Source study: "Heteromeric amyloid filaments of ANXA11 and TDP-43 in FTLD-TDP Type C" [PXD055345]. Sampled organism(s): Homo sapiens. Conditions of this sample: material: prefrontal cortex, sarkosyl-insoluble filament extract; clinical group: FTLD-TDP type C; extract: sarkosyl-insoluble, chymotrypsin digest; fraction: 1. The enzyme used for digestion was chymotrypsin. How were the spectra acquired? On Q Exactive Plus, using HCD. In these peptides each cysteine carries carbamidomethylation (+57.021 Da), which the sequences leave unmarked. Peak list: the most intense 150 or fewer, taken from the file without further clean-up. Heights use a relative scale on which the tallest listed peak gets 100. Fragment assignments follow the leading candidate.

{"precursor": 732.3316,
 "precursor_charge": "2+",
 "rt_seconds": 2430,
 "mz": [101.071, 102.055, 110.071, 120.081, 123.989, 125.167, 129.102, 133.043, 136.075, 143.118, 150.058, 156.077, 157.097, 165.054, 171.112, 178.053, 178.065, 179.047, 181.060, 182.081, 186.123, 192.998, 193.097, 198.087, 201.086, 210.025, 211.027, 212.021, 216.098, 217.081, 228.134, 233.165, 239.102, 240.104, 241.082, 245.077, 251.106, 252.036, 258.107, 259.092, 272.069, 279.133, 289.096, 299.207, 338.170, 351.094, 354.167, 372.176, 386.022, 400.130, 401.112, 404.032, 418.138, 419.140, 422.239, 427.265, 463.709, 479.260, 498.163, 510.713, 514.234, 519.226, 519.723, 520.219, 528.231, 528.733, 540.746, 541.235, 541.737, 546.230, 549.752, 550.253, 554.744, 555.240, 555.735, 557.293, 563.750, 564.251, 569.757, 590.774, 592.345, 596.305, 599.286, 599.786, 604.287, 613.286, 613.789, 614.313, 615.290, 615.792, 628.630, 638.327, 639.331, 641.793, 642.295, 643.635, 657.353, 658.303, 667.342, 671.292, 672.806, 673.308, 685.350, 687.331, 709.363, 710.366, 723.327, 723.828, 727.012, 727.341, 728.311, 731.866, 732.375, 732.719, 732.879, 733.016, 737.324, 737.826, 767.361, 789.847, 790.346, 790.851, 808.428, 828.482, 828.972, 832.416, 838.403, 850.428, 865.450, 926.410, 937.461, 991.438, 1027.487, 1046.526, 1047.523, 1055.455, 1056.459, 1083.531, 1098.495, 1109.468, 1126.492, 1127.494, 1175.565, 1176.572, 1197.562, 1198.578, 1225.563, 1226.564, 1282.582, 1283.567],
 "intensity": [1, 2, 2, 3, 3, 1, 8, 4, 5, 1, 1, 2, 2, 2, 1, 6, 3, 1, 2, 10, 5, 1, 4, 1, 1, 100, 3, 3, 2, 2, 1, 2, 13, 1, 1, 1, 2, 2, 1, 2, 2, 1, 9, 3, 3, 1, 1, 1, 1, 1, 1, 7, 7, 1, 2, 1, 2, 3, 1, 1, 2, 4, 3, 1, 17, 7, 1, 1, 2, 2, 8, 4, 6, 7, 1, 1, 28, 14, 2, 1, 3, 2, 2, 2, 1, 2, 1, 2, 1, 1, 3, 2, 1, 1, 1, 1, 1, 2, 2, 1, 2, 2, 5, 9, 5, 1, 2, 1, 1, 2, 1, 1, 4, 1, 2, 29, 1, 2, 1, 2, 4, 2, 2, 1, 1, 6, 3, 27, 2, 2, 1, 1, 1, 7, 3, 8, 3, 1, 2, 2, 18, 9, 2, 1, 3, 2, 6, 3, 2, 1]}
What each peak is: imm Q at 101.071; imm E at 102.055; a1 at 133.043; imm Y at 136.075; y1 at 182.081; AVG internal at 228.134; y2 at 239.102; y2+i at 240.104; b2-17 at 272.069; b2 at 289.096; y3 at 338.170; b3-18 at 400.130; b3-17 at 401.112; b3 at 418.138; b3+i at 419.140; b8(2+) at 463.709; b4-17 at 498.163; b9-18(2+) at 519.226; b9-18(2+)+i at 519.723; b9-18(2+)+2i at 520.219; b9(2+) at 528.231; b9(2+)+i at 528.733; b10-18(2+) at 554.744; b10-17(2+) at 555.240; b10(2+) at 563.750; b10(2+)+i at 564.251; b11(2+) at 613.286; b11(2+)+i at 613.789; PRGPTE internal at 638.327; PRGPTE internal+i at 639.331; b12(2+) at 641.793; b12(2+)+i at 642.295; b5 at 671.292; prec-18(2+) at 723.327; prec-18(2+)+i at 723.828; b6 at 728.311; b8 at 926.410; y10 at 1046.526; y10+i at 1047.523; b9 at 1055.455; b9+i at 1056.459; a10 at 1098.495; b10-17 at 1109.468; b10 at 1126.492; b10+i at 1127.494; y11 at 1175.565; y11+i at 1176.572; a11 at 1197.562; b11 at 1225.563; b11+i at 1226.564; b12 at 1282.582
Top candidate: CQEPRGPTEAVGY
Certainty: very high
Competing matches: n/a
PTMs: only the fixed ones
Molecular formula: C61H94N18O22S
Precursor mass error: -1.7 ppm
Explained intensity: 39%
Bond coverage: 9 of 12
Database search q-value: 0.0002
From protein: Leucine-rich PPR motif-containing protein, mitochondrial (LRPPRC, P42704)
Residues: 571-583
Measured neutral mass: 1462.649 Da